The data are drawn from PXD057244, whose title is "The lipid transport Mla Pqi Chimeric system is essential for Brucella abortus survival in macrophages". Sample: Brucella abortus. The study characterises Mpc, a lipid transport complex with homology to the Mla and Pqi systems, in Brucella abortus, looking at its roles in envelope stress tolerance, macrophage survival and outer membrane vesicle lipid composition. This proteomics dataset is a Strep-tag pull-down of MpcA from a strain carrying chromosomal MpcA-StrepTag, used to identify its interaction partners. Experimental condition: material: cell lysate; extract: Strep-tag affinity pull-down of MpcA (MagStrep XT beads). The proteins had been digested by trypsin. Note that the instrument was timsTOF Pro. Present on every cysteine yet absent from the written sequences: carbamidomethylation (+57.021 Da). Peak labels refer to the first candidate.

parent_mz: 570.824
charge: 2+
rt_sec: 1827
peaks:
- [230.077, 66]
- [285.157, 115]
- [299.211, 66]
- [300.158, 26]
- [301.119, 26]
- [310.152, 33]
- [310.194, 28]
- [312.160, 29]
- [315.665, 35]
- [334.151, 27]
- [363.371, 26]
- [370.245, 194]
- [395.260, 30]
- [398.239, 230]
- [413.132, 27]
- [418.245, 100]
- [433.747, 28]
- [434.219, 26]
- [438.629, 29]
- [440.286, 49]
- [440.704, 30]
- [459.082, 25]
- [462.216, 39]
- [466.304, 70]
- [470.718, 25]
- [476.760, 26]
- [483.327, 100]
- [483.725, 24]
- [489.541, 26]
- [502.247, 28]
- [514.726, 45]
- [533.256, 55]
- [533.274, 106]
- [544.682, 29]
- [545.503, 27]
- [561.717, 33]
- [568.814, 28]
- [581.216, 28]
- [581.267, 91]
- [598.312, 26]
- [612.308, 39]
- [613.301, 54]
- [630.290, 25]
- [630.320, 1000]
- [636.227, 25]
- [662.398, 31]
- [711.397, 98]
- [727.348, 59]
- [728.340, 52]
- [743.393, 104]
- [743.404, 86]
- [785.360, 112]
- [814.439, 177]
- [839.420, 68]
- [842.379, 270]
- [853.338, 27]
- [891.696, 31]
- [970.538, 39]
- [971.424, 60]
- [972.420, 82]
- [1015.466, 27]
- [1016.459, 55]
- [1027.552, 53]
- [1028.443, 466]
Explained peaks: 630.320 y_6; 398.239 b_5; 370.245 a_5; 814.439 y_8; 285.157 internal GGVA; 533.274 y_5; 418.245 y_4; 743.404 y_7; 613.301 y_6-NH3; 1027.552 y_11; 970.538 y_10; 612.308 y_6-H2O; 315.665 y_6²⁺; 476.760 y_10-H2O²⁺
First choice: LGGVALPN[+0.9840]GSVR [98%]
Modifications: deamidation on N8
Molecular formula: C49H85N15O16
Monoisotopic mass: 1139.6299 Da
Matched intensity: 44%
Backbone bonds with an ion: 7 of 11
Protein: Sun, sun protein (sun, Q57B73)
Position in protein: 218-229
Taxon: Brucella abortus
Order taken from the database: G3-V4, G9-R12